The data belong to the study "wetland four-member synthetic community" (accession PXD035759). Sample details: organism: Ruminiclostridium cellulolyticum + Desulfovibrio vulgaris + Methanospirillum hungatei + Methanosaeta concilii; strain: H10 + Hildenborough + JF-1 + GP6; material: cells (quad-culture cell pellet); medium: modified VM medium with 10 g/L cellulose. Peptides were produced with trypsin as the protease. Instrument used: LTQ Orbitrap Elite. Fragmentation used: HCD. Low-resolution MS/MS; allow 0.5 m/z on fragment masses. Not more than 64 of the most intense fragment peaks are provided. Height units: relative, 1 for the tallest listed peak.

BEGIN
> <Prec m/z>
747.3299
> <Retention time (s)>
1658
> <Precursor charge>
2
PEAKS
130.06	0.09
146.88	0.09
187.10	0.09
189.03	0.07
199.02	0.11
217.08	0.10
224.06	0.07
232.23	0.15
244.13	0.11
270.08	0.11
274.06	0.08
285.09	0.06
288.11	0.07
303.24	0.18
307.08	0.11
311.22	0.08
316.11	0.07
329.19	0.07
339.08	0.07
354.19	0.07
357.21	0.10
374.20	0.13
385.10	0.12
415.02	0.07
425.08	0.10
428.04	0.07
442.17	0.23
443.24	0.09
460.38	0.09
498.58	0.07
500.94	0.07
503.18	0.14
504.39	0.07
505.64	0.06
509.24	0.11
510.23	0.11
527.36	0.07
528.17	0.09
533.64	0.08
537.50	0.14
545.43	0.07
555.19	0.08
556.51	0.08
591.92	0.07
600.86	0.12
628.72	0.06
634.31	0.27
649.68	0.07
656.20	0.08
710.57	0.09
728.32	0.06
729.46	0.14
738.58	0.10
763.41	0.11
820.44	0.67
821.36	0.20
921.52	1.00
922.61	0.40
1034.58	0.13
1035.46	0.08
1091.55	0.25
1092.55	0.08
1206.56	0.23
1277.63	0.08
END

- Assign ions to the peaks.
  189.03,a2
217.08,b2
232.23,y2
270.08,b3-H2O
288.11,b3
303.24,y3
357.21,y4-NH3
374.20,y4
385.10,b4-H2O
442.17,b5-H2O
443.24,b5-H2O M+1
503.18,y5
537.50,y11-H2O++
545.43,a6
634.31,y6
738.58,parent-H2O++
763.41,y7
820.44,y8
821.36,y8 M+1
921.52,y9
922.61,y9 M+1
1034.58,y10
1035.46,y10 M+1
1091.55,y11
1092.55,y11 M+1
1206.56,y12
1277.63,y13

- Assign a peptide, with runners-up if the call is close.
  ESADGLTGEMEAAGR
Confidence in the match: firm
Alternative assignments: none in contention

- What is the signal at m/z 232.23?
  The signal at m/z 232.23 is annotated y2: the last 2 residues (GR), charge 1+.

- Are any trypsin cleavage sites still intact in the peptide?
  Missed cleavages: none.